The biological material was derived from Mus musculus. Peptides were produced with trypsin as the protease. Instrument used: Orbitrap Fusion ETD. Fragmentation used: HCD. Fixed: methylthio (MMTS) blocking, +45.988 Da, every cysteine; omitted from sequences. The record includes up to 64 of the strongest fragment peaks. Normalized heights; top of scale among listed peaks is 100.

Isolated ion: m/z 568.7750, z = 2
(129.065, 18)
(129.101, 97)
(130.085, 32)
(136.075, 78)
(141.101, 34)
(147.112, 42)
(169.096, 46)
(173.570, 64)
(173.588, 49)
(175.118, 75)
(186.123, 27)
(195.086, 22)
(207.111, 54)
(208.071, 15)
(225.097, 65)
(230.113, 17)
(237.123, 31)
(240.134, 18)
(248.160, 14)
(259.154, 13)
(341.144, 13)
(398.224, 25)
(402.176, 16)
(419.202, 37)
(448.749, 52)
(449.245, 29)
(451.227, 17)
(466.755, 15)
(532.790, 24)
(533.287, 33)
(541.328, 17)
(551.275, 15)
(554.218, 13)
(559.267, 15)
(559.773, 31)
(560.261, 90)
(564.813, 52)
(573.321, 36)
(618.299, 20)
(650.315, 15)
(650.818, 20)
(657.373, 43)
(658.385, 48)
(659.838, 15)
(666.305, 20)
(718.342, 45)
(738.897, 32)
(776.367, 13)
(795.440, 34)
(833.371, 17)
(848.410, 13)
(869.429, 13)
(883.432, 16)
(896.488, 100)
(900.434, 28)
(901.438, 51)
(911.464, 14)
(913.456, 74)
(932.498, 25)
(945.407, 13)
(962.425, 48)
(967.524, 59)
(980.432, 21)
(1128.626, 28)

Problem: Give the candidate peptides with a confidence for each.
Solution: RFDAQTGADR, almost certain

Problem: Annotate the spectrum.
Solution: 175.118 is y1, 402.176 is b3-NH3, 419.202 is b3, 559.773 is precursor-H2O^2+, 560.261 is precursor-NH3^2+, 618.299 is b5, 718.342 is y7, 776.367 is b7, 833.371 is y8, 945.407 is b9-NH3, 962.425 is b9, 980.432 is y9
Looks chimeric with: GATYGKPVHHGVNQLK/3 at m/z 569.31, with 129.065 is b2, 147.112 is y1, 230.113 is b3, 658.385 is y6, 795.440 is y7, 911.464 is b9, 932.498 is y8, 1128.626 is y10